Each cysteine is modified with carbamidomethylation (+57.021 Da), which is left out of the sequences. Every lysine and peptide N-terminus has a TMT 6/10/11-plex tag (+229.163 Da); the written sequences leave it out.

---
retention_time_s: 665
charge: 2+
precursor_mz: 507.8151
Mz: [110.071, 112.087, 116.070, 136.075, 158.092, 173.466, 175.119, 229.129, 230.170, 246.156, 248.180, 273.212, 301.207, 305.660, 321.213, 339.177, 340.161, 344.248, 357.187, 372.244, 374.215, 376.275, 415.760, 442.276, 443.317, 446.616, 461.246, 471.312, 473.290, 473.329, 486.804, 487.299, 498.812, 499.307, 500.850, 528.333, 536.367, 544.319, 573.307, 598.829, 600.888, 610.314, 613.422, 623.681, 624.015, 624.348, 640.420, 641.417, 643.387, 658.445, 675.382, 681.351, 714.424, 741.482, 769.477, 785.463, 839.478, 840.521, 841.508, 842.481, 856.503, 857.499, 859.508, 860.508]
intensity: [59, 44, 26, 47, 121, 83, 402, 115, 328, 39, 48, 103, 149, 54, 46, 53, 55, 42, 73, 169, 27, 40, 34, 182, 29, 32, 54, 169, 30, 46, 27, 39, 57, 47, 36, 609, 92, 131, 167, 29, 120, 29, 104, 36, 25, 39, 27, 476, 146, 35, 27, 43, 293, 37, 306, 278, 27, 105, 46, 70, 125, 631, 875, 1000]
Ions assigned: {"175.119": "y1 +R", "246.156": "y2 +A", "374.215": "y3 +Q", "487.299": "y4 +I", "544.319": "y5 +G", "643.387": "y6 +V", "714.424": "y7 +A", "301.207": "b1 +A", "372.244": "b2 +A", "471.312": "b3 +V", "528.333": "b4 +G", "641.417": "b5 +I", "769.477": "b6 +Q", "158.092": "y1-NH3", "229.129": "y2-NH3", "357.187": "y3-NH3", "273.212": "a1", "344.248": "a2", "443.317": "a3", "613.422": "a5", "741.482": "a6", "498.812": "precursor-H2O++", "499.307": "precursor-NH3++", "112.087": "imm R-NH3", "230.170": "tag ion"}
Proposed sequence: AAVGIQAR
How sure: confident
Molecular formula: C41[13C]4H80N13[15N]O12; Mass error: -2.8 ppm; Share of listed intensity explained: 46%; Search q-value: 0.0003; Source protein: Nucleolar protein 58 (CTHT_0006520, G0RYF6); Location: 391-398; Taxon: Chaetomium thermophilum

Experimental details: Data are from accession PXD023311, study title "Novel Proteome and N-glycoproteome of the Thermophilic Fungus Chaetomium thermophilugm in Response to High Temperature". Organism(s): Thermochaetoides thermophila. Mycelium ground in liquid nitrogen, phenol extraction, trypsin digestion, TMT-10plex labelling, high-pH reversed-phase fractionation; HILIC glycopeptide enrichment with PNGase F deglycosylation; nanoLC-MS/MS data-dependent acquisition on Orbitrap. Conditions of this sample: strain: CGMCC 3.17990; material: mycelium; medium: CCM medium; time: 3 days growth; temperature: 30, 50 and 55 °C mixed in one TMT set; fraction: 1. Proteolysis was carried out with trypsin. The instrument in this experiment was Q Exactive Plus; ions were fragmented by HCD.